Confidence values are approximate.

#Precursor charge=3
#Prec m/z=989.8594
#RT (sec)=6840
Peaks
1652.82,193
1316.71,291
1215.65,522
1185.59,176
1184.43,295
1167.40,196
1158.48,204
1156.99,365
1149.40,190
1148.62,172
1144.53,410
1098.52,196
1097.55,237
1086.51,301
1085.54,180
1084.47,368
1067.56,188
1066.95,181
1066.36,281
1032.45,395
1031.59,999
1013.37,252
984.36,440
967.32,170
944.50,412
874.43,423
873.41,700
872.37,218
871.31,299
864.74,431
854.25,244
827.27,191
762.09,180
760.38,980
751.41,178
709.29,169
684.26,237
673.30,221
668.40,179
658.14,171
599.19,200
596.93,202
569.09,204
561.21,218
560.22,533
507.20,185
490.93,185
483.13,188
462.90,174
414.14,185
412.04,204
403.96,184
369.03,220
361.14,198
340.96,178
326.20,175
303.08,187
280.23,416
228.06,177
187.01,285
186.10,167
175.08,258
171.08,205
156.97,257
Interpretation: SGESPT[Formyl]ANVLLSPLSVATALSALSLGAEQR
Reliability: 70%
Not ruled out: SGES[Formyl]PTANVLLSPLSVATALSALSLGAEQR (10%); S[Formyl]GESPTANVLLSPLSVATALSALSLGAEQR (10%)
Peak annotations (first sequence):
175.08: y1
303.08: y2
560.22: y5
673.30: y6
760.38: y7
873.41: y8
944.50: y9
1031.59: y10
1144.53: y11
1215.65: y12
1316.71: y13
361.14: b4
658.14: b7
871.31: b9
984.36: b10
1097.55: b11
1184.43: b12
156.97: y1-18
414.14: y3-18
569.09: b6-18
854.25: b9-17
967.32: b10-17
561.21: y5 iso1
874.43: y8 iso1
1032.45: y10 iso1
1185.59: b12 iso1

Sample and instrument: Protein digestion was performed with trypsin. Precursor fragmentation: HCD. Fragment m/z values are accurate only to about 0.5.